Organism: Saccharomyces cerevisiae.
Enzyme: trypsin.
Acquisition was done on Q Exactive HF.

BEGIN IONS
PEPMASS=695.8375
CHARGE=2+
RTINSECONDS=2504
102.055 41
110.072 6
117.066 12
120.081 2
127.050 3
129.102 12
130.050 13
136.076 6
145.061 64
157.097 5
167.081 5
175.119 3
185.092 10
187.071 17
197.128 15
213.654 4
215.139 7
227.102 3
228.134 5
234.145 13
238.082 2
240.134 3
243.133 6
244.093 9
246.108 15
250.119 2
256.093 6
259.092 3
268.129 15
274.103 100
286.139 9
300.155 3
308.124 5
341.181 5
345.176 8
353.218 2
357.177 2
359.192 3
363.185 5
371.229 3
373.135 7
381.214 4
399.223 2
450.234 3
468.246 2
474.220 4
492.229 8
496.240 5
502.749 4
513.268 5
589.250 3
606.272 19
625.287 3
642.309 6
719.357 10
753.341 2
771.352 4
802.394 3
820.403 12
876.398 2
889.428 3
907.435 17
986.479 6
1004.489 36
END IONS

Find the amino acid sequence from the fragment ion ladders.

Precursor m/z = 695.8375, charge = 2+, neutral mass = 1389.660 Da.

y ladder (C-terminus first), start = water + proton (19.018):
y2 234.145: +215.127 = a mass that would fit K + S
y3 363.185: +129.040 = E
y4 492.229: +129.044 = E
y5 606.272: +114.043 = N
y6 719.357: +113.085 = L/I
y7 820.403: +101.046 = T
y8 907.435: +87.032 = S
y9 1004.489: +97.054 = P
Delta mass, final y ion to intact peptide (MH+): 386.18 = a gap that this step does not resolve

Here is the b series, read from the N-terminus and starting from a proton (1.007):
b2 145.061: +144.054 = a mass that would fit G + S
b3 274.103: +129.042 = E

b 274.103 plus y 1004.489 differs from the neutral mass plus two protons by 113.08 = L/I

What the steps support is (144.054 Da)ELPSTLNEE(215.127 Da); they leave the rest open. Each L may be isoleucine.

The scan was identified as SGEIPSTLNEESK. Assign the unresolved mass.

SG accounts for the 144.054 gap (calc. 144.053).
SK accounts for the 215.127 gap (calc. 215.127).
The whole peptide comes to 1389.662 Da, against 1389.660 measured.

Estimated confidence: confident, 99%
Fragment ions: 102.055 (imm(E)), 117.066 (a2), 127.050 (b2-H2O), 129.102 (y1-H2O), 145.061 (b2), 157.097 (internal PS-CO), 167.081 (internal PS-H2O), 185.092 (internal PS), 187.071 (internal GE), 197.128 (internal TL-H2O), 215.139 (internal TL), 228.134 (internal LN), 234.145 (y2), 243.133 (internal EI), 244.093 (internal NE), 246.108 (a3), 256.093 (b3-H2O), 259.092 (internal EE), 268.129 (internal PST-H2O), 274.103 (b3), 286.139 (internal PST), 300.155 (internal GEI), 345.176 (y3-H2O), 357.177 (internal LNE), 363.185 (y3), 373.135 (internal NEE), 399.223 (internal IPST), 474.220 (y4-H2O), 492.229 (y4), 502.749 (y9++), 513.268 (internal PSTLN), 589.250 (y5-NH3), 606.272 (y5), 642.309 (internal PSTLNE), 719.357 (y6), 802.394 (y7-H2O), 820.403 (y7), 889.428 (y8-H2O), 907.435 (y8), 986.479 (y9-H2O), 1004.489 (y9)